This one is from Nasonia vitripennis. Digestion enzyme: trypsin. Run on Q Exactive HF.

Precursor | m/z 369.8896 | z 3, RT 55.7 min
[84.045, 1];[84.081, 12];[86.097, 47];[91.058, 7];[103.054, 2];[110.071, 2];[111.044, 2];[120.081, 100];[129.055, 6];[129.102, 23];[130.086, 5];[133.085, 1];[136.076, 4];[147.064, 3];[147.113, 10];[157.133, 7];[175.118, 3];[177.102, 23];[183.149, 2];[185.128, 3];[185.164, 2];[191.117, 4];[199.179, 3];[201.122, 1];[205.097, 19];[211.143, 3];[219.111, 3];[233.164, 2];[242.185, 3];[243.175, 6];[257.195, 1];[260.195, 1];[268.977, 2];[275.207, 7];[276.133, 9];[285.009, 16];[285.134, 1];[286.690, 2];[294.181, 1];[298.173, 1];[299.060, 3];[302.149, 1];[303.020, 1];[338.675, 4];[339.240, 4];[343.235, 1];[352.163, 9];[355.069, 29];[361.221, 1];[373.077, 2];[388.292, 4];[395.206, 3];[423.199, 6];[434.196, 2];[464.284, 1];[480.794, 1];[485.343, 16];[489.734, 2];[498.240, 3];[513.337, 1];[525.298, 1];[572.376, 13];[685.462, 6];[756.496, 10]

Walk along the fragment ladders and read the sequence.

The precursor at m/z 369.8896 with charge 3+ has a neutral mass of 1106.647 Da.

Reading from the C-terminal end, the y series starts at water plus a proton (19.018):
y1 147.113: +128.095 = K
y2 275.207: +128.094 = K
y3 388.292: +113.085 = L/I
y4 485.343: +97.051 = P
y5 572.376: +87.033 = S
y6 685.462: +113.086 = L/I
y7 756.496: +71.034 = A
Mass difference, last y ion to MH+: 351.16 = an open gap

b ladder from the N-terminus, baseline proton = 1.007:
b2 205.097: +204.090 = a gap (could be F + G, in either order)
b3 352.163: +147.066 = F
b4 423.199: +71.036 = A

What the steps support is [204.090]FALSPLKK; they leave the rest open. Read L as L or I.

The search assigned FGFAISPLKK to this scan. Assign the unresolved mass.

Gap 204.090 -> FG (204.090)
The peptide's calculated mass is 1106.649 Da.

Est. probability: 0.99
Peak labels: 84.081 (Imm-K-NH3), 86.097 (Imm-L/I), 120.081 (Imm-F), 129.102 (y1-H2O+), 130.086 (y1-NH3+), 147.113 (y1+), 157.133 (internal-AI-CO), 177.102 (a2+), 183.149 (internal-PL-CO), 185.128 (internal-AI), 191.117 (internal-FA-CO), 201.122 (internal-IS), 205.097 (b2+), 211.143 (internal-PL), 219.111 (internal-FA), 242.185 (internal-LK), 243.175 (y4++), 257.195 (y2-H2O+), 275.207 (y2+), 276.133 (internal-GFA), 286.690 (y5++), 298.173 (internal-ISP), 339.240 (internal-PLK), 343.235 (y6++), 352.163 (b3+), 388.292 (y3+), 395.206 (a4+), 423.199 (b4+), 480.794 (y9++), 485.343 (y4+), 572.376 (y5+), 685.462 (y6+), 756.496 (y7+)